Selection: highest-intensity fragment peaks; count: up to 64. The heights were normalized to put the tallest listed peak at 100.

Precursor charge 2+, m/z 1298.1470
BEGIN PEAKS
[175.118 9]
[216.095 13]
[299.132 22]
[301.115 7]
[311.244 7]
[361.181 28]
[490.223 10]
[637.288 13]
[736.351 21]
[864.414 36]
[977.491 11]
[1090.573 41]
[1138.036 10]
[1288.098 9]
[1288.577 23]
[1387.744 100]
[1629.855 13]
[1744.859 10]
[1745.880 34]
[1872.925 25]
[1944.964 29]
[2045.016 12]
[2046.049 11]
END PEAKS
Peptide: SQTFSTAQDNQPTVLIQVFEGER
Conf.: strong, 90%
Formula: C112H175N31O40
Precursor error: +7.0 ppm
Explained intensity: 74%
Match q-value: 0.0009
Observed mass: 2594.279 Da
Peak identities:
BEGIN PEAKS
[175.118 9] = y1
[216.095 13] = b2
[299.132 22] = b3-H2O
[301.115 7] = none
[311.244 7] = none
[361.181 28] = y3
[490.223 10] = y4
[637.288 13] = y5
[736.351 21] = y6
[864.414 36] = y7
[977.491 11] = y8
[1090.573 41] = y9
[1138.036 10] = none
[1288.098 9] = none
[1288.577 23] = none
[1387.744 100] = y12
[1629.855 13] = y14
[1744.859 10] = y15
[1745.880 34] = none
[1872.925 25] = y16
[1944.964 29] = none
[2045.016 12] = y18
[2046.049 11] = none
END PEAKS

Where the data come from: Protein digestion was performed with trypsin. The instrument in this experiment was Q Exactive.